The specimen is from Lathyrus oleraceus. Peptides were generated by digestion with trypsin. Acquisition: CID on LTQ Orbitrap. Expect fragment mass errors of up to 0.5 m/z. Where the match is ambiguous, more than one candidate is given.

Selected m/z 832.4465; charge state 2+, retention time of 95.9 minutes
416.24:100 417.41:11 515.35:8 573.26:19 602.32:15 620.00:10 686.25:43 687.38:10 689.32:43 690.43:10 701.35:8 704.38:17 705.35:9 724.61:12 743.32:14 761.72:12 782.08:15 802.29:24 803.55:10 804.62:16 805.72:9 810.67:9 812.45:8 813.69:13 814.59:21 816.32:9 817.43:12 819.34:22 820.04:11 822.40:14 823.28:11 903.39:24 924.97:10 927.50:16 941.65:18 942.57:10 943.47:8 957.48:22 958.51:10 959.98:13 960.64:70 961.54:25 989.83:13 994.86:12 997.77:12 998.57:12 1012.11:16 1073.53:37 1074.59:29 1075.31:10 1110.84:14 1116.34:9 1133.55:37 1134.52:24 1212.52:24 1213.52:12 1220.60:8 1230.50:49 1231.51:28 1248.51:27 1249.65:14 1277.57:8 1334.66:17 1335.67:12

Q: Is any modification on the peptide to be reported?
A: No reportable modification.

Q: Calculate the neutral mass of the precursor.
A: Evaluating 2 × (m/z − 1.00728) gives 1662.878 Da.

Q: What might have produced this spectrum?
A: {"TPMGGFLGTLSSVPATK": 0.90}

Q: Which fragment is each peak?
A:
y4 416.24
y4 iso1 417.41
y5 515.35
b6-18 573.26
y6 602.32
b7-18 686.25
b7-18 iso1 687.38
y7 689.32
y7 iso1 690.43
b7 704.38
b7 iso1 705.35
b8-18 743.32
y16^2 782.08
y8 802.29
y9 903.39
b10-18 957.48
b10-18 iso1 958.51
y10 960.64
y10 iso1 961.54
y11 1073.53
y11 iso1 1074.59
y12 1220.60
b13-18 1230.50
b13-18 iso1 1231.51
b13 1248.51
b13 iso1 1249.65
y13 1277.57
y14 1334.66
y14 iso1 1335.67

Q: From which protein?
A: Aspartate transaminase aat1 (KIW84_020062, A0A9D4Y404, Pisum sativum), residues 24 to 40.